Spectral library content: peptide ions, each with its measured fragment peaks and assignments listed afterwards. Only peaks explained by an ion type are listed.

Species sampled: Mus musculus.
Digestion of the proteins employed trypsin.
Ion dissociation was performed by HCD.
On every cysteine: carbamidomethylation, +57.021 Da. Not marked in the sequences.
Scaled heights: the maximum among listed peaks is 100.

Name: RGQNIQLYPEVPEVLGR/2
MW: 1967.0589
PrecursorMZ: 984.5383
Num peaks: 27
136.076 11 Y immonium
157.108 10 y1-H2O
171.112 5 internal-LG
175.119 34 y1
197.130 4 internal-VP
199.109 5 internal-PE-CO
227.103 9 internal-PE
232.142 6 y2
326.171 15 internal-PEV
444.291 30 y4
456.233 5 b4
653.366 10 y6-NH3
670.388 10 y6
698.379 10 b12++
769.462 33 y7
810.458 5 b7
956.498 10 b8-NH3
973.519 32 b8
975.530 24 precursor-H2O++
976.026 100 precursor-NH3++
978.536 9 y9-NH3
995.553 20 y9
1158.594 7 y10
1199.626 28 b10
1399.758 6 y12
1793.971 6 b16
1811.989 10 y16
Confidence: 0.99

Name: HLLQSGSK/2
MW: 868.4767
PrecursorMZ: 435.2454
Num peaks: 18
84.045 5 Q-NH3 immonium
84.081 23 K-NH3 immonium
86.097 17 L/I immonium
101.072 4 Q immonium
110.072 100 H immonium
129.102 31 y1-H2O
130.086 21 y1-NH3
147.113 29 y1
223.155 57 a2
234.146 10 y2
251.150 48 b2
281.163 5 b5-H2O++
291.169 5 y3
346.226 7 b3-H2O
364.236 5 b3
378.197 11 y4
619.342 16 y6
732.417 7 y7
Confidence: 0.99

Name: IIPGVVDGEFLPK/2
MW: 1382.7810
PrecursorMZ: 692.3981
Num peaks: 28
102.055 3 E immonium
120.081 34 F immonium
127.087 6 internal-PG-CO
129.102 16 y1-H2O
130.086 5 y1-NH3
147.113 12 y1
155.081 62 internal-PG
199.145 3 internal-VV
199.180 51 a2
226.155 27 y2-H2O
227.176 12 b2
244.165 100 y2
254.149 52 internal-PGV
302.098 3 internal-DGE
334.139 3 internal-GEF
353.217 15 internal-PGVV
357.250 5 y3
449.167 4 internal-DGEF
468.244 17 internal-PGVVD
504.321 6 y4
579.312 84 y11++
635.853 2 y12++
690.380 18 y6
805.406 30 y7
886.461 6 y8-H2O
904.477 36 y8
1060.565 20 y10
1157.619 23 y11
Confidence: 0.99

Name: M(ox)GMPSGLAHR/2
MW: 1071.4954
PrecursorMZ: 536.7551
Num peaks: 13
86.097 100 L/I immonium
104.052 15 M immonium
110.071 22 H immonium
112.086 6 R-NH3 immonium
141.065 5 b2-CH4SO
175.119 45 y1
205.064 57 b2
272.105 18 b3-CH4SO
312.179 7 y2
336.105 45 b3
369.206 13 y7++
640.345 9 y6
737.404 71 y7
Confidence: 0.95

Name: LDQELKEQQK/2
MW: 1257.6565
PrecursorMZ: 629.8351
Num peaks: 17
101.071 43 Q immonium
129.102 100 y1-H2O
130.086 30 y1-NH3
147.113 81 y1
201.123 29 a2
229.117 17 b2
258.144 27 y2-NH3
275.172 24 y2
357.175 20 b3
386.200 19 y3-NH3
403.229 19 y3
506.772 21 y8-H2O++
507.269 59 y8-NH3++
532.273 21 y4
660.361 29 y5
773.452 40 y6
902.499 32 y7
Confidence: 0.99